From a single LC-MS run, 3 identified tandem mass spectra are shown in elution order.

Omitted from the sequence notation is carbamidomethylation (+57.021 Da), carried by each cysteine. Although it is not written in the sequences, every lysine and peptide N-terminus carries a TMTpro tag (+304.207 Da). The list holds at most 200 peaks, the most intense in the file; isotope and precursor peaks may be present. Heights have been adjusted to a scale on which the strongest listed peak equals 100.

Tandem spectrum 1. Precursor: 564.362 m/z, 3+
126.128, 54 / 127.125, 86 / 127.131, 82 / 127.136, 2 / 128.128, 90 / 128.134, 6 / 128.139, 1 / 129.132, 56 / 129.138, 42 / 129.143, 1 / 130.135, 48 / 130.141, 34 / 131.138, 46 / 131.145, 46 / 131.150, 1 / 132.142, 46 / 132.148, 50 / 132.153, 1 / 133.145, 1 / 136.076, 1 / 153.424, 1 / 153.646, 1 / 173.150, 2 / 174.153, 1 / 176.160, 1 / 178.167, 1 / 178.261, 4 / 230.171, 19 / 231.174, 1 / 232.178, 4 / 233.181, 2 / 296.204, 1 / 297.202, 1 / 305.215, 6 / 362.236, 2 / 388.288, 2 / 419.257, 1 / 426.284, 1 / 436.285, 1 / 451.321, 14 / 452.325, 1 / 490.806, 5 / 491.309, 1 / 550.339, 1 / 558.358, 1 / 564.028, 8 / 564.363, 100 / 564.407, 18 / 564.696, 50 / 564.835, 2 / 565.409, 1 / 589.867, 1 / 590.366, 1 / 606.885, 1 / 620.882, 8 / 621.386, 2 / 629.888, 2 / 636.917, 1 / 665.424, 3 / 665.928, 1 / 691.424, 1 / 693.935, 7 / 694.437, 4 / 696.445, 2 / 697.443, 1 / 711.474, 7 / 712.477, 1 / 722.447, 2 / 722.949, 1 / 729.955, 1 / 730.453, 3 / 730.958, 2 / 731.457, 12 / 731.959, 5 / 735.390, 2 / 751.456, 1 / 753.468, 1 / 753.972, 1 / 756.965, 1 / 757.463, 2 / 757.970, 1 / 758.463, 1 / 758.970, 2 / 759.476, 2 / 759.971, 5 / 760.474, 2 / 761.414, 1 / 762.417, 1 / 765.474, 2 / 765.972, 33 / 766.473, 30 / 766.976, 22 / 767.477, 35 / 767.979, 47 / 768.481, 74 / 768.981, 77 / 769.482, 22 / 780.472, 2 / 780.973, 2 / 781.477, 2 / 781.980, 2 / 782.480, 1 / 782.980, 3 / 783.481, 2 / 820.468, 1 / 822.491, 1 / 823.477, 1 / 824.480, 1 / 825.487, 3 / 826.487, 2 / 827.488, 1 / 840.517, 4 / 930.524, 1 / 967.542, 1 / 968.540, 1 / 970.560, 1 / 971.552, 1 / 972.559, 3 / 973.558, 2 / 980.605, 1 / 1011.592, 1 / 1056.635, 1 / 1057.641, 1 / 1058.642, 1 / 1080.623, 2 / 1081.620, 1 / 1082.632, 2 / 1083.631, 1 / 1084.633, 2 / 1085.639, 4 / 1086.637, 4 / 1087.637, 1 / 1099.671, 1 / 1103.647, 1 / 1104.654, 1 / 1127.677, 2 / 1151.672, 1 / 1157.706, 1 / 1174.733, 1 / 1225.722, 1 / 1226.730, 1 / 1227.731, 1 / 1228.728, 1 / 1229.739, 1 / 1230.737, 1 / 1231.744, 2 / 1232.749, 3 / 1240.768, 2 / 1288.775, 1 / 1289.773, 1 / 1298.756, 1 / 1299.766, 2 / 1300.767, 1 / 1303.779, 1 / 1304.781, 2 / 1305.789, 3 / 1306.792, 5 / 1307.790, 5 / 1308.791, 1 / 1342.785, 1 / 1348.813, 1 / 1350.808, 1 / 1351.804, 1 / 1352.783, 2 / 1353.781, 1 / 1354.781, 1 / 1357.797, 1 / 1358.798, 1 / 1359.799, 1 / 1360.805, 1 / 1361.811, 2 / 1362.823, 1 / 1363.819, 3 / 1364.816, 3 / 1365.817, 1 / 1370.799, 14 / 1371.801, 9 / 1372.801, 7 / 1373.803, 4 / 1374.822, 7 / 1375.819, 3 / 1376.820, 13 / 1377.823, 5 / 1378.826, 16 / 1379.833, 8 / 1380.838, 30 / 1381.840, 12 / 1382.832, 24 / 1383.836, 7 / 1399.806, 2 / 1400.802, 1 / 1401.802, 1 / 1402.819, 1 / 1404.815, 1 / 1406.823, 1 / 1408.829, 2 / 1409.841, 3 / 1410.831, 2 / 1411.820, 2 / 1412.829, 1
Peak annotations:
y1 +K 451.321
y3 +FL 711.474
y4 +E 840.517
y5++ +K 636.917
y6++ +G 665.424
b1 +G 362.236
b2 +G 419.257
b3++ +K 426.284
b4 +E 980.605
b4++ 490.806
b5 +F 1127.677
b6 +L 1240.768
b6++ 620.882
a5 1099.671
p-H2O+++ 558.358
p+++ 564.363
cleaved tag 305.215
reporter ion 126.128
reporter ion 127.125
reporter ion 127.131
reporter ion 127.136
reporter ion 128.128
reporter ion 128.134
reporter ion 128.139
reporter ion 129.132
reporter ion 129.138
reporter ion 129.143
reporter ion 130.135
reporter ion 130.141
reporter ion 131.138
reporter ion 131.145
reporter ion 131.150
reporter ion 132.142
reporter ion 132.148
reporter ion 132.153
reporter ion 133.145
y1 M+1 452.325
b4++ M+1 491.309
p+++ M+1 564.696
b6++ M+1 621.386
y6++ M+1 665.928
y3 M+1 712.477
Proposed sequence: GGKEFLK
Estimated confidence: probable, 90%
Could also be: none found
Source protein: Carnitine O-palmitoyltransferase 2, mitochondrial (Cpt2, P52825); Protein's organism: Mus musculus; Residues the ladder does not order: none

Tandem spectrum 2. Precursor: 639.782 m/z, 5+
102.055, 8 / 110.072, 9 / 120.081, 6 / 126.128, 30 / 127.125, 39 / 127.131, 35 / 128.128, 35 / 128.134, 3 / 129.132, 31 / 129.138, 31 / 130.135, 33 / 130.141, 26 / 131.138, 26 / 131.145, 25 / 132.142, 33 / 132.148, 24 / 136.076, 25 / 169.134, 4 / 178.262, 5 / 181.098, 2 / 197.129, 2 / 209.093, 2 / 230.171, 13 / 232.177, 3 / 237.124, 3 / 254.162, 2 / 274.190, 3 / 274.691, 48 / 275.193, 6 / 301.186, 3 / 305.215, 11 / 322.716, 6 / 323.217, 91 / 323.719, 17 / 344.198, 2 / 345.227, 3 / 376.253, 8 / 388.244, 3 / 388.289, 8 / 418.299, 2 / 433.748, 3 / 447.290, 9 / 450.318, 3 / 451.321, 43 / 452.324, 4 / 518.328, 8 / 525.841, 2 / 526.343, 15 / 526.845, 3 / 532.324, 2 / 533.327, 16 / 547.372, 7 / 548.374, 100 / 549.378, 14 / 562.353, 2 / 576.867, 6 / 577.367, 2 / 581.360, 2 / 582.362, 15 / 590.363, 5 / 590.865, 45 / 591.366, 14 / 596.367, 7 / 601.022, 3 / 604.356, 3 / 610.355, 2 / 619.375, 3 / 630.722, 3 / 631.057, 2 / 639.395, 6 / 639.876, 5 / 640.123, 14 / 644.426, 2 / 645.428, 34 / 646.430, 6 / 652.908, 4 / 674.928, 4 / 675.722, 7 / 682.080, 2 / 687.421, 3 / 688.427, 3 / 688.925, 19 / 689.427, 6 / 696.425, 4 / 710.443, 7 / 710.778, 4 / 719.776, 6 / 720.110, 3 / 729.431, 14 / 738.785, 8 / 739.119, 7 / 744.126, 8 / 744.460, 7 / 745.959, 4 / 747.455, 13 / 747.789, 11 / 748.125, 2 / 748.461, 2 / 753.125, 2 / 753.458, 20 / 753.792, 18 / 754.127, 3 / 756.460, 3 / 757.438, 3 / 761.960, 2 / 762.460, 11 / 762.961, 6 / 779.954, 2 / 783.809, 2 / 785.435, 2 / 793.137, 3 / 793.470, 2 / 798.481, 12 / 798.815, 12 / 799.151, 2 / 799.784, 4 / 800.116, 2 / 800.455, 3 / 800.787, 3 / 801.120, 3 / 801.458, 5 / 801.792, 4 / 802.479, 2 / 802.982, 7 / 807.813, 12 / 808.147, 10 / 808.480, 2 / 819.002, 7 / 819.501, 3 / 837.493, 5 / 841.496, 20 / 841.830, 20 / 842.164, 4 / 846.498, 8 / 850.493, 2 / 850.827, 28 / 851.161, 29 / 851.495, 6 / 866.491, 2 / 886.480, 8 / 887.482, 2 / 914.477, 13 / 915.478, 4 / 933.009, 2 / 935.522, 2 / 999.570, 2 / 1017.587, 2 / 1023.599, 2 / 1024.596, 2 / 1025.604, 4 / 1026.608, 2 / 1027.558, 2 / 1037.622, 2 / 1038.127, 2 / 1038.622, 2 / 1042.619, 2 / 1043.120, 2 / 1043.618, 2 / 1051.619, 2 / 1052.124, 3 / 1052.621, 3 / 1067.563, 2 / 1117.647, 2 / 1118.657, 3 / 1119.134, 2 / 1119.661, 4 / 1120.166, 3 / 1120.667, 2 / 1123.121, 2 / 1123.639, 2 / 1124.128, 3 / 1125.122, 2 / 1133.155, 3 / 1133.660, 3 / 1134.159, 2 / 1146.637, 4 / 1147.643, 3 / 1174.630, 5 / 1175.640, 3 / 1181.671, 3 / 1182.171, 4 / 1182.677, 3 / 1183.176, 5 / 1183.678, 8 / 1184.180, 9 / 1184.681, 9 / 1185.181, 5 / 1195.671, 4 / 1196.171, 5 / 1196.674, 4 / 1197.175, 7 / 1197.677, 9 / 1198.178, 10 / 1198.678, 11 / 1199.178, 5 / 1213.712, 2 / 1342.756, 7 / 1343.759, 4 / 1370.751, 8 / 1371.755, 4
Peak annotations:
y1 +K 451.321
y2 +P 548.374
y2++ 274.691
y3 +P 645.428
y3++ 323.217
y11++ 779.954
b1 +A 376.253
b2 +A 447.290
b3 +A 518.328
b4 +T 619.375
b5++ +K 526.343
b6++ +E 590.865
b8++ +PV 688.925
b9++ +F 762.460
b10++ +I 819.002
b12+++ +PR 630.722
b14+++ +PG 682.080
b15+++ +I 719.776
b16+++ +T 753.458
b17+++ +Y 807.813
b18+++ +E 850.827
y4-H2O 756.460
y4-NH3 757.438
y15-NH3++ 999.570
int PV-CO 169.134
int PV 197.129
int PR 254.162
int PVF 344.198
int KE 562.353
Imm-E 102.055
Imm-F 120.081
Imm-Y 136.076
cleaved tag 305.215
reporter ion 126.128
reporter ion 127.125
reporter ion 127.131
reporter ion 128.128
reporter ion 128.134
reporter ion 129.132
reporter ion 129.138
reporter ion 130.135
reporter ion 130.141
reporter ion 131.138
reporter ion 131.145
reporter ion 132.142
reporter ion 132.148
y2++ M+1 275.193
y3++ M+1 323.719
y1 M+1 452.324
b5++ M+1 526.845
y2 M+1 549.378
b6++ M+1 591.366
b12+++ M+1 631.057
y3 M+1 646.430
b8++ M+1 689.427
b15+++ M+1 720.110
b16+++ M+1 753.792
b16+++ M+2 754.127
b9++ M+1 762.961
b17+++ M+1 808.147
b17+++ M+2 808.480
b10++ M+1 819.501
b18+++ M+1 851.161
b18+++ M+2 851.495
Proposed sequence: AAATKEPVFIPRPGITYEPPK
Estimated confidence: confident, 99%
Could also be: none found
Source protein: Myosin-binding protein C, cardiac-type (Mybpc3, O70468); Protein's organism: Mus musculus; Residues the ladder does not order: P7-V8, P11-R12, P13-G14

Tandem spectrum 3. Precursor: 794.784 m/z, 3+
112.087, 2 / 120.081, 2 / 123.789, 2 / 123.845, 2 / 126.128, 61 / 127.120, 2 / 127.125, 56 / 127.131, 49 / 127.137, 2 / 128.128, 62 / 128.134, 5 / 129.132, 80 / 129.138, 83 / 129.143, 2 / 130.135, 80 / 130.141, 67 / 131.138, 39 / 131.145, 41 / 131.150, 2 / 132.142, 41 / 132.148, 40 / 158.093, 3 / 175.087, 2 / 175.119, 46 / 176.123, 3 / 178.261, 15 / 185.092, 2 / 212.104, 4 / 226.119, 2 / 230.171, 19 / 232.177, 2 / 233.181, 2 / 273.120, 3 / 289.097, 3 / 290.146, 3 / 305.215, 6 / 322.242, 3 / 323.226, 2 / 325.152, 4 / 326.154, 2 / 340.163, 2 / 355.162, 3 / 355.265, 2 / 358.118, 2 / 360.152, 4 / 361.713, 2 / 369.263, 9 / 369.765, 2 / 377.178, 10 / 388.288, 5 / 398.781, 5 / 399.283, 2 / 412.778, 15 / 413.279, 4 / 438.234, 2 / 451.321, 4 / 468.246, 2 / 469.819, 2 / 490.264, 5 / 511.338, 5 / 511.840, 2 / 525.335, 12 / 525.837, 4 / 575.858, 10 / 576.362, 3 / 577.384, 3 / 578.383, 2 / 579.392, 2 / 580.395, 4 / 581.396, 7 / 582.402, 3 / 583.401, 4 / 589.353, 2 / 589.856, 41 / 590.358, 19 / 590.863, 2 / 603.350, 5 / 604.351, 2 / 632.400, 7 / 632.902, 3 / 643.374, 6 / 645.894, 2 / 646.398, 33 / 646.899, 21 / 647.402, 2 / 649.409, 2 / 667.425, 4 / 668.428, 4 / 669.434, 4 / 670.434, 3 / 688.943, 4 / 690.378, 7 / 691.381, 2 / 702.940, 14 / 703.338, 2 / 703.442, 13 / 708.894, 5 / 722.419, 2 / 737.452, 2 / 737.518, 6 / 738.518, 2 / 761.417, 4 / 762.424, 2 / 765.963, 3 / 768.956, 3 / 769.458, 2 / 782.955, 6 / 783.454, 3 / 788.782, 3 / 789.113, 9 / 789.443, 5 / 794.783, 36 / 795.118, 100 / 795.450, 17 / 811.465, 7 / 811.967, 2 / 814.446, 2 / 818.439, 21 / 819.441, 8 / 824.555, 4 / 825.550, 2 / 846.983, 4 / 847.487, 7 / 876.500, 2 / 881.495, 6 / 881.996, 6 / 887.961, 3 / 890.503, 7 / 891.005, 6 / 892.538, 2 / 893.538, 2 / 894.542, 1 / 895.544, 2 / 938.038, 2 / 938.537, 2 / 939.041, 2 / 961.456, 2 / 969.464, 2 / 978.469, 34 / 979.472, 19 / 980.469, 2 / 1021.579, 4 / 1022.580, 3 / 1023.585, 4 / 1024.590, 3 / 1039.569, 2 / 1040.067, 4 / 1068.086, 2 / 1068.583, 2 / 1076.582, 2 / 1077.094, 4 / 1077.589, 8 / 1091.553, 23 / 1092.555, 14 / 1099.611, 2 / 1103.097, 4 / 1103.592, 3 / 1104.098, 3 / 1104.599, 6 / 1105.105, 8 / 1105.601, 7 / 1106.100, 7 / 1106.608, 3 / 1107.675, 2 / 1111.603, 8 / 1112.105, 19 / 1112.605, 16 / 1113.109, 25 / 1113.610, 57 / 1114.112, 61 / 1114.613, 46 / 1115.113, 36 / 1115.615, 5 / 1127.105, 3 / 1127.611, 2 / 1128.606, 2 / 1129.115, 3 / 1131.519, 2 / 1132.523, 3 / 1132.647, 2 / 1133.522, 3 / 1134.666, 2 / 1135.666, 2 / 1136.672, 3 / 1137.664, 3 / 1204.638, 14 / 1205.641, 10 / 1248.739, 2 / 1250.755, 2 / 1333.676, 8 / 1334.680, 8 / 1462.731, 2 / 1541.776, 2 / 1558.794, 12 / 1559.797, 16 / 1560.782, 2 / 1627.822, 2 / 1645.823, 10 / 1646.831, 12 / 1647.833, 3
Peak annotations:
y1 +R 175.119
y2 +D 290.146
y3 +S 377.178
y4 +I 490.264
y5 +L 603.350
y6 +S 690.378
y7 +A 761.417
y8 +G 818.439
y9 +C 978.469
y10 +L 1091.553
y11 +L 1204.638
y12 +E 1333.676
y14 +PQ 1558.794
y15 +S 1645.823
b1 +K 737.518
b1++ 369.263
b2 +S 824.555
b2++ 412.778
b4++ +PQ 525.335
b5++ +E 589.856
b6++ +L 646.398
b7++ +L 702.940
b8++ +C 782.955
b9++ +G 811.465
b10++ +A 846.983
b11++ +S 890.503
y1-NH3 158.093
y2-NH3 273.120
y3-NH3 360.152
y14-NH3 1541.776
y15-H2O 1627.822
b11-H2O++ 881.495
b12-H2O++ 938.038
p-H2O+++ 788.782
p-NH3+++ 789.113
p+++ 794.783
int SP 185.092
int PQ 226.119
int CGA 289.097
int PQE 355.162
int PQEL 468.246
Imm-R-NH3 112.087
cleaved tag 305.215
reporter ion 126.128
reporter ion 127.120
reporter ion 127.125
reporter ion 127.131
reporter ion 127.137
reporter ion 128.128
reporter ion 128.134
reporter ion 129.132
reporter ion 129.138
reporter ion 129.143
reporter ion 130.135
reporter ion 130.141
reporter ion 131.138
reporter ion 131.145
reporter ion 131.150
reporter ion 132.142
reporter ion 132.148
y1 M+1 176.123
b1++ M+1 369.765
b2++ M+1 413.279
b4++ M+1 525.837
b5++ M+1 590.358
b5++ M+2 590.863
y5 M+1 604.351
b6++ M+1 646.899
b6++ M+2 647.402
y6 M+1 691.381
b7++ M+1 703.442
b1 M+1 738.518
y7 M+1 762.424
b8++ M+1 783.454
p-NH3+++ M+1 789.443
p+++ M+1 795.118
p+++ M+2 795.450
b9++ M+1 811.967
y8 M+1 819.441
b2 M+1 825.550
b10++ M+1 847.487
b11-H2O++ M+1 881.996
b11++ M+1 891.005
b12-H2O++ M+1 938.537
b12-H2O++ M+2 939.041
y9 M+1 979.472
y9 M+2 980.469
y10 M+1 1092.555
y11 M+1 1205.641
y12 M+1 1334.680
y14 M+1 1559.797
y15 M+1 1646.831
y15 M+2 1647.833
Proposed sequence: KSPQELLCGASLISDR
Estimated confidence: confident, 99%
Could also be: none found
Residues the ladder does not order: P3-Q4

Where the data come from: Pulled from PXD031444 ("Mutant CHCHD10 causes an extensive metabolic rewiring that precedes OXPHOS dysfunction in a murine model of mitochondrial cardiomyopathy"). Sample source (organism): Mus musculus. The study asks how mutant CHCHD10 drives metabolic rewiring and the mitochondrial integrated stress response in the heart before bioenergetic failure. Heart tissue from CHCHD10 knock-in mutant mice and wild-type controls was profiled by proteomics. Sample conditions: material: heart. Peptides were generated by digestion with trypsin. Mass spectrometer Orbitrap Fusion Lumos, fragmentation HCD.